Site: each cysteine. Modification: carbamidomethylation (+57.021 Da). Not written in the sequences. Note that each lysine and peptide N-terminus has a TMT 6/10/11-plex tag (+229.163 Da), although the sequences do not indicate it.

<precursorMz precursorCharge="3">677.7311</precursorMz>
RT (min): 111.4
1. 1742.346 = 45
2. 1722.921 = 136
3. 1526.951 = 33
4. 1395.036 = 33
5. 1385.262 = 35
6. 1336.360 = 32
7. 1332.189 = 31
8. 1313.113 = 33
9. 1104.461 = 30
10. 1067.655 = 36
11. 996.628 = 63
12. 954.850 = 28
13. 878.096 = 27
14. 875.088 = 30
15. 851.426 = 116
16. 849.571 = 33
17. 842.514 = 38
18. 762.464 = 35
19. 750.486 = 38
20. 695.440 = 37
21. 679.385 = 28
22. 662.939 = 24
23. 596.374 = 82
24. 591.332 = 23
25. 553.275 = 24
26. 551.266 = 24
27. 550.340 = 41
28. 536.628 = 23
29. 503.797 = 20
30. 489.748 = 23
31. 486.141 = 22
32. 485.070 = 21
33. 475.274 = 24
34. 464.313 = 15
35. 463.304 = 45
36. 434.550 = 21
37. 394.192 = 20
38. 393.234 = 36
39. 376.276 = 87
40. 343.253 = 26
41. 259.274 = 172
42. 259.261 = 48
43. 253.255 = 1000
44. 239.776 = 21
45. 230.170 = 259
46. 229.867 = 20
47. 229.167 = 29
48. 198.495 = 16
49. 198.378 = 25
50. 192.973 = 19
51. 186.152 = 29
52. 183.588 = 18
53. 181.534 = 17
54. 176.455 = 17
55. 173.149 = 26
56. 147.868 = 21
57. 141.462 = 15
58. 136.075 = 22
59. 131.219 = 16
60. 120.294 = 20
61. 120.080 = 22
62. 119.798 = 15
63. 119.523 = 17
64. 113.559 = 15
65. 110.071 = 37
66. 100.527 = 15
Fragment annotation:
immonium F	120.080
immonium Y	136.075
cleaved tag	230.170
y1	376.276
b1	393.234
y2	463.304
y3	550.340
y4	679.385
b2	750.486
b3	849.571
y6	851.426
b4	996.628
b5	1067.655
Proposed peptide: YKVFAIGDESSK 99%
Elemental formula: C85[13C]12H154N17[15N]3O26; Calculated mass: 2030.1657 Da; Error: +2.8 ppm; Explained intensity: 24%; Bond coverage: 10 of 11; Order taken from the database: G7-D8

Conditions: Source species: Mytilus galloprovincialis. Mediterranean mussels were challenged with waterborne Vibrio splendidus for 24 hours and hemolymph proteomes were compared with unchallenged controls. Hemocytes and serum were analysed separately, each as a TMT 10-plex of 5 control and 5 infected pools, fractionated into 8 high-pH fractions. The digestion used trypsin. Acquired on LTQ Orbitrap Elite.